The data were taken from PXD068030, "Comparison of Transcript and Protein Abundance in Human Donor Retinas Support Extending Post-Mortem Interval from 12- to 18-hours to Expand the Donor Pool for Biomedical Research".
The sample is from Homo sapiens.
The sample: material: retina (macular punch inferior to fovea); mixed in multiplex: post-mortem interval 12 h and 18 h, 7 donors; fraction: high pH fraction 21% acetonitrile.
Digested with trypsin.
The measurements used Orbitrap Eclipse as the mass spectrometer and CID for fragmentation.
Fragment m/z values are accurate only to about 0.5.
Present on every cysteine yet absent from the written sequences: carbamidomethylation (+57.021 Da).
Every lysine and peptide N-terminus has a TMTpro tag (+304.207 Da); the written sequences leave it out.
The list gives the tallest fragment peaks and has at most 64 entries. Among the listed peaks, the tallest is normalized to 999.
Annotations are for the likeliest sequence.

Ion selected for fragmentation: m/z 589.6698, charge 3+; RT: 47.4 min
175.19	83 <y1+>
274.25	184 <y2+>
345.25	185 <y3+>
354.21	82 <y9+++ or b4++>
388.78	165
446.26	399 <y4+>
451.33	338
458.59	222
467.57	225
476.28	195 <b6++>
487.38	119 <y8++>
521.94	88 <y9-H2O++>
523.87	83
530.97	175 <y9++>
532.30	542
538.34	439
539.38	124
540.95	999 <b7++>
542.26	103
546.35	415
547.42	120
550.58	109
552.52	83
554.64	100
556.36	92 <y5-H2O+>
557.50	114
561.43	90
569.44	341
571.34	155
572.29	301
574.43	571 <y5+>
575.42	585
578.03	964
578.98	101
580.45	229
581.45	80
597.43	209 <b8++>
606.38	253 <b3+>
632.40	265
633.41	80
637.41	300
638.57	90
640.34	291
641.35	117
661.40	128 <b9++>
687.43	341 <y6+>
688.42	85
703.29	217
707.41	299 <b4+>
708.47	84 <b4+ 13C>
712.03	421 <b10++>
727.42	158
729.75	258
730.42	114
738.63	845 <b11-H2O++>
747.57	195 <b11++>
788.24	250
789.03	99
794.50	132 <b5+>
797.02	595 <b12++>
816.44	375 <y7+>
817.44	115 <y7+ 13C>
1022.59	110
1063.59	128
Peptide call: STITSR(cit)EIQTAVR
P(correct): 85%
Theoretical neutral mass: 1765.9859 Da | Matched intensity: 45% | Neutral mass: 1765.988 Da | Residues whose order the peaks leave open: S1-I3